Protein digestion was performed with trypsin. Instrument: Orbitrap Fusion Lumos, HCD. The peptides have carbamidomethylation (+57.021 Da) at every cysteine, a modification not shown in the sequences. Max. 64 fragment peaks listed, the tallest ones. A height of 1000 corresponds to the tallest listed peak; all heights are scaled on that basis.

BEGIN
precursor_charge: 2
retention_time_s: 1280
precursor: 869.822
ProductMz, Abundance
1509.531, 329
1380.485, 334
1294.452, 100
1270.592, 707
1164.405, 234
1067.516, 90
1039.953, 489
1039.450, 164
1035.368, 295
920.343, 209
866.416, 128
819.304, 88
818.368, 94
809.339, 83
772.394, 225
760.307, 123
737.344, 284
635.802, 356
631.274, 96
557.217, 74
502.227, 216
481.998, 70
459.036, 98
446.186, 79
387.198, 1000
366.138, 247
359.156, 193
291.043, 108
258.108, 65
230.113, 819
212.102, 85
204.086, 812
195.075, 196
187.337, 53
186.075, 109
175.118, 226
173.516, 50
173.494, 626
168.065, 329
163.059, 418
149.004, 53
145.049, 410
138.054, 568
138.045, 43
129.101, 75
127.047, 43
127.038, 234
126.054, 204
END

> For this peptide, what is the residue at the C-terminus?
Arginine, written R.

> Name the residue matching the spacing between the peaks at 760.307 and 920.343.
The step is 160.036; cysteine (C) with carbamidomethylation has residue mass 160.031 and matches it.

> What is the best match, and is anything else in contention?
TQESEEDCEEDPDR
Probability correct: 99%
Other contenders: none found

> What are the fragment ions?
y1 +R at 175.118 | y3 +PD at 387.198 | y4 +D at 502.227 | y5 +E at 631.274 | y6 +E at 760.307 | y7 +C at 920.343 | y8 +D at 1035.368 | y9 +E at 1164.405 | y11 +SE at 1380.485 | y12 +E at 1509.531 | b2 +TQ at 230.113 | b3 +E at 359.156 | b4 +S at 446.186 | b7 +EED at 819.304 | b2-H2O at 212.102 | b5-H2O at 557.217

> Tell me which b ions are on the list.
b2, b3, b4 and b7.

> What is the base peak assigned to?
Peak m/z 387.198 -> y3: the last 3 residues (PDR), charge 1+.